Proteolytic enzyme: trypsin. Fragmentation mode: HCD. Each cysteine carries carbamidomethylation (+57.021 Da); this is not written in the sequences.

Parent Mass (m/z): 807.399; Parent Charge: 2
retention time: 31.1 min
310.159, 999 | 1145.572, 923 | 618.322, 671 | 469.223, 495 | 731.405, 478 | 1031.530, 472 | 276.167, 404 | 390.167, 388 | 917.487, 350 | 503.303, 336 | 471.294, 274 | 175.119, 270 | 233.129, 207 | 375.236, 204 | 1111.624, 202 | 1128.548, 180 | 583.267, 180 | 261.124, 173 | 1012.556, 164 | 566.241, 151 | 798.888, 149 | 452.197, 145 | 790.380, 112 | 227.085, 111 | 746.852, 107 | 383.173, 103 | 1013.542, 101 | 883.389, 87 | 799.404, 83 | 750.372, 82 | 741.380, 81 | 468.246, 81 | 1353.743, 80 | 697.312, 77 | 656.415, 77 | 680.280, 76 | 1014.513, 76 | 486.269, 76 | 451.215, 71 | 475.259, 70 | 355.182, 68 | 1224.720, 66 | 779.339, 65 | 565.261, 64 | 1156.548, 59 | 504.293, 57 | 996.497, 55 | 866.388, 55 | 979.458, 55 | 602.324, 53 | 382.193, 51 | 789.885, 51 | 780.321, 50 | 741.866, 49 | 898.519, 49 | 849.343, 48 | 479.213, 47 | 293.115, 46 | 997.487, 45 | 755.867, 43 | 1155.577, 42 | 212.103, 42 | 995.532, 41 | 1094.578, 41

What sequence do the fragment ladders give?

From precursor m/z 807.399 and charge 2+, the neutral mass comes to 1612.783 Da.

From a start of water plus a proton (19.018), the y ions read from the C-terminal end:
y1 175.119: +156.101 = R
y2 276.167: +101.048 = T
y3 375.236: +99.069 = V
y5 618.322: +243.086 = perhaps D + Q, or E + N, or G + W (order unknown)
y6 731.405: +113.083 = L/I
y7 917.487: +186.082 = W
y8 1031.530: +114.043 = N
y9 1145.572: +114.042 = N
From the final y ion to the full peptide (MH+): 468.22 = a gap, not read here

Stepping through the b ions from the N-terminus, beginning from a proton (1.007):
b ion 469.223: +468.216 = a gap, not read here
b ion 583.267: +114.044 = N
b ion 697.312: +114.045 = N
b ion 883.389: +186.077 = W

Result: [468.216 Da]NNWL[243.086 Da]VTR, incomplete where a mass is shown. Any L could be I.

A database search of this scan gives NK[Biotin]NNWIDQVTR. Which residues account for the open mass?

NK[Biotin] accounts for the 468.216 gap (calc. 468.215).
DQ accounts for the 243.086 gap (calc. 243.086).
The peptide's calculated mass is 1612.778 Da.

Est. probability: 0.90
Assigned peaks: 175.119 [y1] | 276.167 [y2] | 375.236 [y3] | 451.215 [b2-H2O] | 452.197 [b2-NH3] | 469.223 [b2] | 486.269 [y4-NH3] | 565.261 [b3-H2O] | 566.241 [b3-NH3] | 583.267 [b3] | 618.322 [y5] | 680.280 [b4-NH3] | 697.312 [b4] | 731.405 [y6] | 741.866 [y10-NH3(2+)] | 750.372 [y10(2+)] | 798.888 [precursor-NH3(2+)] | 883.389 [b5] | 917.487 [y7] | 1031.530 [y8] | 1128.548 [y9-NH3] | 1145.572 [y9]